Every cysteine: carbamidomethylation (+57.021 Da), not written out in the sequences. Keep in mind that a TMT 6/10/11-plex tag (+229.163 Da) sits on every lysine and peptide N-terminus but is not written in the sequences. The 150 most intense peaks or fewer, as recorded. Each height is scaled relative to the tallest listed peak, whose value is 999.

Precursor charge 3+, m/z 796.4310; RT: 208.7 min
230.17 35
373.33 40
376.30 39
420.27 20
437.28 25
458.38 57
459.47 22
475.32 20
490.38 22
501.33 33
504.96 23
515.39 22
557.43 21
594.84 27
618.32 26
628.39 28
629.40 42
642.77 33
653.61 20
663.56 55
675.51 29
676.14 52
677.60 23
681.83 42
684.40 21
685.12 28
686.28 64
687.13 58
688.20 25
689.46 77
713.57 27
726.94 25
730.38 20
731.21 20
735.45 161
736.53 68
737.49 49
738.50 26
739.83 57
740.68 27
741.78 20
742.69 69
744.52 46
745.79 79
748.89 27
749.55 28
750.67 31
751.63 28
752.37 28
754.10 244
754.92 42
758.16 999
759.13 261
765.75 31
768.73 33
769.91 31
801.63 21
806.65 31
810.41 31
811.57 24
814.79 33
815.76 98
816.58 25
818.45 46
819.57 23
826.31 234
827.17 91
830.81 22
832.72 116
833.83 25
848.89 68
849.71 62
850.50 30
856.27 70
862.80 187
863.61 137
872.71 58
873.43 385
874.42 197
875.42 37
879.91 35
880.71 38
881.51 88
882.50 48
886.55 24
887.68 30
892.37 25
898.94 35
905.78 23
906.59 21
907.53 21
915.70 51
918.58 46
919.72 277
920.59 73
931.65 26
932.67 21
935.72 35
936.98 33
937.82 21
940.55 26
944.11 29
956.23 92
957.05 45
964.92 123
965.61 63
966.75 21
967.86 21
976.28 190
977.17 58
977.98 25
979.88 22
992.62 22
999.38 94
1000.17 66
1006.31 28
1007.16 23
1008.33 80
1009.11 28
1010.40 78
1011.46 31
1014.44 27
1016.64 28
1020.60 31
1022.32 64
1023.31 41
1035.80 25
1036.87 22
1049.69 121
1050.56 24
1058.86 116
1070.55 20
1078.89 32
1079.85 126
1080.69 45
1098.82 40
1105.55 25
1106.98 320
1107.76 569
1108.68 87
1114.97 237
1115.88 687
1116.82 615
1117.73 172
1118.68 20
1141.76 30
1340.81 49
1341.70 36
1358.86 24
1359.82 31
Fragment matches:
- y3+, 373.33
- b2+, 490.38
- b15++, 1008.33
- b17++, 1106.98
- y12++ or b11++, 758.16
- y7+ or b6+, 873.43
- b15-H2O++ or b15-NH3++, 999.38
Possible peptides:
  EMAAQIREVEQSRQEVVR, very likely, 85%
Modifications: only the fixed ones
Elemental formula: C96[13C]4H172N31[15N]O33S
Bonds covered: 3 of 17
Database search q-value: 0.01
Species: Mus musculus
Stretches of unproven order: E1-M2, A3-E15

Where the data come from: Taxon: Mus musculus. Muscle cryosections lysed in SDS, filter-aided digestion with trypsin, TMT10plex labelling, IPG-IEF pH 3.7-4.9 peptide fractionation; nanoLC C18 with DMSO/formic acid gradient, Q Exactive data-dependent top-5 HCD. Sample details: strain: C57BL/6 background; material: tibialis anterior muscle; health: mixed: healthy and Duchenne muscular dystrophy models; time: 80 weeks of age; multiplexed genotypes: wild type, mdx, mdx52 (3 mice each). Protease used: trypsin. Mass spectrometer: Q Exactive. Fragmentation method: CID. Fragments were measured at unit resolution, so match them within 0.5 m/z.